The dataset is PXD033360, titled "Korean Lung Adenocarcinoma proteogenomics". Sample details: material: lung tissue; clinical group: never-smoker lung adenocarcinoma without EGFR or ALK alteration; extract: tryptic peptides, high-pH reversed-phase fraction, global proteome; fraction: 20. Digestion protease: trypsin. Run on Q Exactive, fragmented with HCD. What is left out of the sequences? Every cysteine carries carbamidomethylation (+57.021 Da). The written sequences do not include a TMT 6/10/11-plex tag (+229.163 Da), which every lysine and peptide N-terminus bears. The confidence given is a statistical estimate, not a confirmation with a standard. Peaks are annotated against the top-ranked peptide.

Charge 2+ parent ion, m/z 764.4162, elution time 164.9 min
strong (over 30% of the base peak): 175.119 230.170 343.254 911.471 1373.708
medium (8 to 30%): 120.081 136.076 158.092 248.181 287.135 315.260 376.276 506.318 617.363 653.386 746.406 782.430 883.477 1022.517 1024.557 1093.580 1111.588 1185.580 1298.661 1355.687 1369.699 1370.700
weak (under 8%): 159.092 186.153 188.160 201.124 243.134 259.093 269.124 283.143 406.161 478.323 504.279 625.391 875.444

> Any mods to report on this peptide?
Modifications to report: none.

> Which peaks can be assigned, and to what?
ion	m/z
y1 +R	175.12
y4 +SLE	504.28
y5 +L	617.36
y6 +E	746.41
y7 +E	875.44
y8 +F	1022.52
y9 +Y	1185.58
b1 +L	343.25
b2 +Y	506.32
b3 +F	653.39
b4 +E	782.43
b5 +E	911.47
b6 +L	1024.56
b7 +S	1111.59
y1-NH3	158.09
y2-NH3	287.14
b7-H2O	1093.58
a1	315.26
a2	478.32
a3	625.39
a5	883.48
int LS	201.12
int EL	243.13
int EE	259.09
int FEE	406.16
F immonium	120.08
Y immonium	136.08
intact tag	230.17

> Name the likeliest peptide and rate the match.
{"LYFEELSLER": "99%"}

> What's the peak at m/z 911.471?
Ion: b5. m/z: 911.471. Corresponds to the first 5 residues (LYFEE), charge 1+.

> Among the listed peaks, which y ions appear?
y1, y4, y5, y6, y7, y8 and y9.

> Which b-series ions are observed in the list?
b1, b2, b3, b4, b5, b6 and b7.